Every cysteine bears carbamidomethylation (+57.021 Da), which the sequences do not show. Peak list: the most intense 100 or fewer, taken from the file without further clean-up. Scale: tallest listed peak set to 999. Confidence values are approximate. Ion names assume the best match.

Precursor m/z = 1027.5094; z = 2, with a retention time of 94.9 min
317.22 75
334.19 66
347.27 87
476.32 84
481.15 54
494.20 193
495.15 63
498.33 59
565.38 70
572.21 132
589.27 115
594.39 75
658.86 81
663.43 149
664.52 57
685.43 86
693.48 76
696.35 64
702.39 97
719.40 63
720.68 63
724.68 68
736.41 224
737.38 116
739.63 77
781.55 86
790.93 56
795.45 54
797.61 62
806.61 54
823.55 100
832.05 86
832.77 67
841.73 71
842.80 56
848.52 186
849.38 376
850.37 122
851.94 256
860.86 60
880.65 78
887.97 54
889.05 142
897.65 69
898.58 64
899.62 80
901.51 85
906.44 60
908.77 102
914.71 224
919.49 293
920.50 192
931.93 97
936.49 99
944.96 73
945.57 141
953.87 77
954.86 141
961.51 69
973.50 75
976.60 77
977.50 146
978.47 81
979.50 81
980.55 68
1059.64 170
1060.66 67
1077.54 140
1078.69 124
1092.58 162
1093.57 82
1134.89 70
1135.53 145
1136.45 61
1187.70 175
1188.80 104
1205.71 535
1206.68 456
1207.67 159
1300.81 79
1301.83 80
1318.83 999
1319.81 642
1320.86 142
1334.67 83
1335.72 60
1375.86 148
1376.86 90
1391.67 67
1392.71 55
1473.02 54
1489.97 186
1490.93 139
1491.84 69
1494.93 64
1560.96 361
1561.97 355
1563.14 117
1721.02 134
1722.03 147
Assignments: 334.19 [y2], 494.20 [y3], 565.38 [y4], 736.41 [y6], 849.38 [y7], 977.50 [y8], 1135.53 [y10], 1334.67 [y12], 1391.67 [y13], 914.71 [y17^2], 663.43 [b6], 848.52 [b8], 919.49 [b9], 976.60 [b10], 1077.54 [b11], 1205.71 [b12], 1318.83 [b13], 1375.86 [b14], 1489.97 [b15], 1560.96 [b16], 1721.02 [b17], 317.22 [y2-17], 476.32 [y3-18], 901.51 [b9-18], 1059.64 [b11-18], 1187.70 [b12-18], 1300.81 [b13-18], 1301.83 [b13-17], 495.15 [y3+i], 664.52 [b6+i], 737.38 [y6+i], 850.37 [y7+i], 920.50 [b9+i], 978.47 [y8+i], 1136.45 [y10+i], 1188.80 [b12-18+i], 1319.81 [b13+i], 1335.72 [y12+i], 1376.86 [b14+i], 1392.71 [y13+i], 1490.93 [b15+i], 1561.97 [b16+i], 1722.03 [b17+i]
Proposed sequence: IISIHVGQAGTQIGNACWE, 0.99
Modifications: only the fixed ones
Chemical formula: C89H140N26O28S
Precursor mass error: -0.4 ppm
Backbone bonds with an ion: 13 of 18
Protein match: Tubulin alpha-2 chain (tub1, P04689)
Protein positions: 4-22
Stretches of unproven order: S3-V6, W18-E19

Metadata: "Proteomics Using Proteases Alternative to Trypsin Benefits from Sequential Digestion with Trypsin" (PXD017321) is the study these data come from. The specimen is from Schizosaccharomyces pombe OY26. Conditions of this sample: strain: oy26; material: whole cell lysate; extract: in-gel digest with GluC. Protease: Glu-C. Spectra were acquired by CID fragmentation; the instrument was LTQ Orbitrap Elite. MS2 resolution: low (0.5 m/z tolerance).